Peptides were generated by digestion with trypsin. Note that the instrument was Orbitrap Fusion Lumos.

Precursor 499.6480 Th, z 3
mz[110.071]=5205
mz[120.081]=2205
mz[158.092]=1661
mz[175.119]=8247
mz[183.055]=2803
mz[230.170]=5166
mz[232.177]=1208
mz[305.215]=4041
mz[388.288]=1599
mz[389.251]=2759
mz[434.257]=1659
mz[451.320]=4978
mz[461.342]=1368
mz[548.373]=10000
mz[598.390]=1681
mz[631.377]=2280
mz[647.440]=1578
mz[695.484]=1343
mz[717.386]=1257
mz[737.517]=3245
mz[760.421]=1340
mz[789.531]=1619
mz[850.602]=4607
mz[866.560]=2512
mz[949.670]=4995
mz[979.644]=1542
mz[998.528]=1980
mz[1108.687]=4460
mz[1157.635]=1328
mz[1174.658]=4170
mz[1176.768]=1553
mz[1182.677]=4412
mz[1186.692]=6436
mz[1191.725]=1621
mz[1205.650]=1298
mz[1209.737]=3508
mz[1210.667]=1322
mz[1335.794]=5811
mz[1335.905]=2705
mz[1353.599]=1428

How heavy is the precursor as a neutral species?
The neutral mass is 1495.922 Da, from (m/z − 1.00728) × 3.

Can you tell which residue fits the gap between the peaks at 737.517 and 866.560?
Here the gap is 129.043, a match for glutamate (E) with its residue mass of 129.043.

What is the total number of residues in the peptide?
7 amino acid residues.

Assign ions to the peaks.
175.119 is y1; 389.251 is y3; 631.377 is y5; 760.421 is y6; 737.517 is b1; 866.560 is b2; 979.644 is b3; 1108.687 is b4; 1209.737 is b5; 158.092 is y1-NH3; 1191.725 is b5-H2O; 305.215 is intact tag

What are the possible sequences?
- (+304.21)-K(+304.21)ELETLR [0.99]

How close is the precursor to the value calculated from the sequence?
The theoretical m/z is 499.6479, which gives an error of +0.2 ppm.